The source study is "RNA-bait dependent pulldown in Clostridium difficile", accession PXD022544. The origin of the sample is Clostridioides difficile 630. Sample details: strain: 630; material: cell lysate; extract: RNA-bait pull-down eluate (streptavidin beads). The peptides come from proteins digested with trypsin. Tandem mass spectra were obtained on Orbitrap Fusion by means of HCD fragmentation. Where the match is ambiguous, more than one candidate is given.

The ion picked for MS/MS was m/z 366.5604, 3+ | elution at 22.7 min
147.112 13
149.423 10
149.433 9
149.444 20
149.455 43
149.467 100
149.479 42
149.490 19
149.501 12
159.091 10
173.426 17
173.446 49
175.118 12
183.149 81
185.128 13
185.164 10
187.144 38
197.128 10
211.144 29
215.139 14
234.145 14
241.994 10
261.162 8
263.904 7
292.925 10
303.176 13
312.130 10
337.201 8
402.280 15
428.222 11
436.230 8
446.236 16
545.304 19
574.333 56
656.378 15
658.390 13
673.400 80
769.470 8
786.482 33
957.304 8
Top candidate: ITPLVGDRVK, probability 0.99
Theoretical neutral mass: 1096.6604 Da; Error: -1.0 ppm; Intensity explained: 33%; Bond coverage: 6 of 9; Precursor neutral mass: 1096.659 Da
Labelled peaks: 147.112 = y1, 187.144 = a2, 197.128 = b2-H2O, 215.139 = b2, 337.201 = y6^2, 402.280 = y3, 428.222 = int VGDR, 574.333 = y5, 656.378 = y6-NH3, 673.400 = y6, 769.470 = y7-NH3, 786.482 = y7